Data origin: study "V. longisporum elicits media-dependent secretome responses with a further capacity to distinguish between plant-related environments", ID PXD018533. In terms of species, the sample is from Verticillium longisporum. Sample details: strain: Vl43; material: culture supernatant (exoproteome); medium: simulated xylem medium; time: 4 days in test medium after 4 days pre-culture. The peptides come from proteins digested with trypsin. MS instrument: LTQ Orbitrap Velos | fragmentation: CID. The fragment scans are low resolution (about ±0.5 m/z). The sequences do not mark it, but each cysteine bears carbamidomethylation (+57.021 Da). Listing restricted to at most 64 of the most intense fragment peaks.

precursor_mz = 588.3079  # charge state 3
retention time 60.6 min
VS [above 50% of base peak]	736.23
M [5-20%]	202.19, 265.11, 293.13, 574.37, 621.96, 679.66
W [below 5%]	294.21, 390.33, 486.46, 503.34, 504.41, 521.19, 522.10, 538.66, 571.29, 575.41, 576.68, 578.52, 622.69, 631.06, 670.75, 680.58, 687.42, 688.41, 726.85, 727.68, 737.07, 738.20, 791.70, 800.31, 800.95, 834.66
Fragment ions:
* 390.33 = y3 +TNR
* 503.34 = y4 +L
* 574.37 = y5 +A
* 486.46 = y8 2+ +HFL
* 522.10 = y9 2+ +A
* 679.66 = y12 2+ +DSL
* 736.23 = y13 2+ +L
* 800.31 = y14 2+ +E
* 293.13 = b2 +YE
* 631.06 = b11 2+
* 265.11 = a2
* 504.41 = y4 iso1
* 575.41 = y5 iso1
Ranked matches:
1. YELDSLAHFLALTNR [99%]
Modified residues: none
Elemental formula: C80H123N21O24
Mass error: -1.8 ppm
Bond coverage: 8 of 14
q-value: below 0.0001
Neutral mass: 1761.902 Da
Residues the ladder does not order: D4-L6, H8-L10, T13-R15